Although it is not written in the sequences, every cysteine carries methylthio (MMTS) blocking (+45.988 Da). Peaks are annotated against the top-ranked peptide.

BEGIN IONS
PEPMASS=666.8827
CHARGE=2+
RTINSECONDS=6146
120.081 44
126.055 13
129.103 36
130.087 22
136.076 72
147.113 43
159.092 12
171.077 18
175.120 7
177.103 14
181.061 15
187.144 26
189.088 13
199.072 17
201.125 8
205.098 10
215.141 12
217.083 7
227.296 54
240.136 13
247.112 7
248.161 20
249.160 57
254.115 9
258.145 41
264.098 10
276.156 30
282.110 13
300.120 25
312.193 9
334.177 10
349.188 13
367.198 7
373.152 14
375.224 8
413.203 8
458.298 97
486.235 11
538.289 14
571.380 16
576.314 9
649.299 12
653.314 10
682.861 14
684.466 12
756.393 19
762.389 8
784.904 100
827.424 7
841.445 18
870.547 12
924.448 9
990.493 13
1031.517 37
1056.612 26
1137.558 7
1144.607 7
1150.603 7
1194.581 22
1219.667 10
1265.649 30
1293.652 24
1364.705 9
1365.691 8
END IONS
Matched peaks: 147.113 = y1, 248.161 = y2, 458.298 = y4, 571.380 = y5, 684.466 = y6, 870.547 = y7, 1056.612 = y9, 1219.667 = y10, 334.177 = b3, 649.299 = b5, 762.389 = b6, 129.103 = y1-H2O, 130.087 = y1-NH3, 249.160 = a2, 312.193 = internal PLT, 373.152 = internal GEW, 486.235 = internal GEWL, 136.076 = immonium Y, 159.092 = immonium W
Peptide: IYGEWLIPLTK
Certainty: 99%
Alternatives: none found
Modifications: none | Error: +1.4 ppm | Matched intensity: 38% | Precursor neutral mass: 1331.751 Da

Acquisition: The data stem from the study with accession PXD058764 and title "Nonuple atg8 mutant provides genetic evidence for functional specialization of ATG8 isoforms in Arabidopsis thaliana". Organism(s): Arabidopsis thaliana. Seedlings in ½ MS or nitrogen-free ½ MS overnight, 50 µM biotin 1 h; streptavidin pull-down, on-bead trypsin digestion; nanoLC C18 120 min gradient, Orbitrap Exploris 480 DDA with FAIMS (CV −45/−60/−75 V). The sample: strain: Col-0; material: seedlings, 7-day-old; extract: streptavidin pull-down of biotinylated proteins, on-bead trypsin digest. The proteins were cleaved with trypsin. Instrument and fragmentation method: Orbitrap Exploris 480, HCD.